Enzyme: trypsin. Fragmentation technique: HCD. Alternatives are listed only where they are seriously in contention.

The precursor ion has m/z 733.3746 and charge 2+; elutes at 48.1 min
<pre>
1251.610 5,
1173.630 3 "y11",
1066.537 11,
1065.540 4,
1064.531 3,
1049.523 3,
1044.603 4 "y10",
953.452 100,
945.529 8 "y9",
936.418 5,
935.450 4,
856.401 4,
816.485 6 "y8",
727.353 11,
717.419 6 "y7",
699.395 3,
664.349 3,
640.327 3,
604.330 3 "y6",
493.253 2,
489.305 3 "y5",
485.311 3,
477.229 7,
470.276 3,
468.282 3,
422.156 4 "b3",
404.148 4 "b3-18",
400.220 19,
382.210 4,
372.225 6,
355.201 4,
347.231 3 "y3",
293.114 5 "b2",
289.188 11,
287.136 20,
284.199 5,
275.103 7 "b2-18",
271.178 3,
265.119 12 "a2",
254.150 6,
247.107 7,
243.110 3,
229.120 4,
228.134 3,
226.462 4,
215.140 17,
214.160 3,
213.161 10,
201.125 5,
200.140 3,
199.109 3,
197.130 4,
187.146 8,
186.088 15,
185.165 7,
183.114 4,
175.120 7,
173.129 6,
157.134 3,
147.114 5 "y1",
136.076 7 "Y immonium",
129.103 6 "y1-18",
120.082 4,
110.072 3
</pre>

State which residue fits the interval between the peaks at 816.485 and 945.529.
The spacing comes out at 129.044. That corresponds to glutamate (E), residue mass 129.043.

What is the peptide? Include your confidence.
- EYEVEVIDAATVK	confident, 99%

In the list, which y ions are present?
y1, y3, y5, y6, y7, y8, y9, y10 and y11.